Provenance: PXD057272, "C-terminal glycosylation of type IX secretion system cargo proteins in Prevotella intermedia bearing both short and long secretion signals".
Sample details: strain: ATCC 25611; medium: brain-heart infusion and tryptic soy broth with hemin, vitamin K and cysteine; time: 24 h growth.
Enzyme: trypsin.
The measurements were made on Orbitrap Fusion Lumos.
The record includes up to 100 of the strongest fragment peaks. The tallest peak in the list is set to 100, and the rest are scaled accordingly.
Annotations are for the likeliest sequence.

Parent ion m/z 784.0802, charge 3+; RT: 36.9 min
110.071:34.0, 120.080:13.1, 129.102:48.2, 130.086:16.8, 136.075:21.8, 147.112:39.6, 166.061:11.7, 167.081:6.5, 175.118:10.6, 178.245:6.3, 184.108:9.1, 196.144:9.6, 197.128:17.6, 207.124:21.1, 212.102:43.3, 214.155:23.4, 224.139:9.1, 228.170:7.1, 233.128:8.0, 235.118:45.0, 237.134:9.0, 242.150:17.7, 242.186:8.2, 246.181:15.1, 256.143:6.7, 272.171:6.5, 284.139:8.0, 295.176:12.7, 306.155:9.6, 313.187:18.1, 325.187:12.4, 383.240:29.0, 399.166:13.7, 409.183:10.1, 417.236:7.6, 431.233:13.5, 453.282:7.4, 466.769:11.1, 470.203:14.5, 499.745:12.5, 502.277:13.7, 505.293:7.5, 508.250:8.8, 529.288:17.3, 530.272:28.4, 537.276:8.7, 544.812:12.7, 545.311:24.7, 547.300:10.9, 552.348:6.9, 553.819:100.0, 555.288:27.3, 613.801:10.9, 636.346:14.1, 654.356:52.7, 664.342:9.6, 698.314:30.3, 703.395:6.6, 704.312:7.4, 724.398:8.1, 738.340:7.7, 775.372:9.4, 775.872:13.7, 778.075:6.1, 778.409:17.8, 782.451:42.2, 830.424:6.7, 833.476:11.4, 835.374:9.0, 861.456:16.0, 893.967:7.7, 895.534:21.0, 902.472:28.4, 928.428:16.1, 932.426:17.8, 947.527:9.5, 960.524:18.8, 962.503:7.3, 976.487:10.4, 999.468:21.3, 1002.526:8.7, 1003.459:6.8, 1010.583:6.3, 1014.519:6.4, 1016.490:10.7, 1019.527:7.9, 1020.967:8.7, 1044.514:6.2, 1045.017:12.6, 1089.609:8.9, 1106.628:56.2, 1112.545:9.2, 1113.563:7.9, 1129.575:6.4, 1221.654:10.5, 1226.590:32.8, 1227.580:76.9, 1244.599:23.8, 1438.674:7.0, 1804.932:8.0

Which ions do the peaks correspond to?
553.82,y10++
1227.58,b11-NH3+
1106.63,y10+
654.36,y6+
129.10,y1-H2O+
235.12,int(PH)
212.10,int(PN)
782.45,y7+
147.11,y1+
110.07,immonium H
1226.59,b11-H2O+
698.31,int(PWDALD)
383.24,y3+
530.27,b5-NH3+
902.47,y16++
555.29,y5+
1244.60,b11+
214.16,a2+
999.47,b9-NH3+
207.12,int(PH-CO)
895.53,y8+
313.19,b3+
778.41,p-NH3+++
242.15,b2+
529.29,b5-H2O+
130.09,y1-NH3+
928.43,b8-NH3+
246.18,y2+
470.20,int(PWDA)
636.35,y6-H2O+
399.17,int(PWD)
544.81,y10-H2O++
295.18,b3-H2O+
1045.02,b19-NH3++ iso1
499.75,b9-H2O++
325.19,int(PNL)
613.80,b11-H2O++
547.30,b5+
1016.49,b9+
1221.65,y11+
409.18,int(VGDH)
306.16,int(APH)
1112.55,b10-NH3+
224.14,b2-H2O+
184.11,int(PN-CO)
237.13,int(HV)
1089.61,y10-NH3+
537.28,y5-H2O+
242.19,int(LK)
284.14,int(PW)
1019.53,y18++
505.29,y9++
453.28,int(PNLK)
704.31,int(PHPWDA)
228.17,y2-H2O+
1438.67,b13-NH3+
552.35,int(PNLKV)
256.14,int(PW-CO)
830.42,b7+
703.40,y13++
1129.58,b10+
1044.51,b19-NH3++
778.08,p-H2O+++

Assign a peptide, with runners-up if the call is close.
QLAPHPWDALDPNLKVGDHVK
Chance of being right: 99%